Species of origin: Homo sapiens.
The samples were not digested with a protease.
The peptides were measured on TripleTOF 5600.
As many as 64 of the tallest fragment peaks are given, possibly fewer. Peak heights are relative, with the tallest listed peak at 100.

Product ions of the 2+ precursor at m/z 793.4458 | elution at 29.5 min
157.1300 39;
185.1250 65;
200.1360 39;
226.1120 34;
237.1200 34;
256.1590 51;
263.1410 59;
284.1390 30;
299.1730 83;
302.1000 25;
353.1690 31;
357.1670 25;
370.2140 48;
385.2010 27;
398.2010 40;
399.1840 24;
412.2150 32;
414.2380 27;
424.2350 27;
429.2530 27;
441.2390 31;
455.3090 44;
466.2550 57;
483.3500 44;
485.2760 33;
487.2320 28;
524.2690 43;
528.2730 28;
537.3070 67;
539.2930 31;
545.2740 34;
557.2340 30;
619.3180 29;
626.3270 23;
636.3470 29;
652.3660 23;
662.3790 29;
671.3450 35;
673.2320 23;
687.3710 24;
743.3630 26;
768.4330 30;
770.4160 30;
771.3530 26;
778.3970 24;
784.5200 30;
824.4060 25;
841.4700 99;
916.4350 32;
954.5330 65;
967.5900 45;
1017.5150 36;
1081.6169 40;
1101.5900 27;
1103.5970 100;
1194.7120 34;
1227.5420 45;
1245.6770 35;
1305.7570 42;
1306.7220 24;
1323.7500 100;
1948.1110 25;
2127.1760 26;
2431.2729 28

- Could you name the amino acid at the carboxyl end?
  Methionine [M].

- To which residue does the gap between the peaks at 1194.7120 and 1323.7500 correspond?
  The step is 129.0380; glutamate (E) has residue mass 129.0426 and matches it.

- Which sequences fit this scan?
  #1 ALANIAVDKANLEIM - 0.99

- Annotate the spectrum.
  1103.5970 y10, 1323.7500 b13, 299.1730 int. LAN, 537.3070 b6-NH3, 185.1250 b2, 263.1410 y2, 370.2140 b4, 967.5900 b10, 1305.7570 b13-H2O, 1081.6169 b11, 157.1300 a2, 1194.7120 b12, 916.4350 y8-NH3, 768.4330 b8, 662.3790 b13^2, 619.3180 y5, 414.2380 int. AVDK, 1306.7220 b13-NH3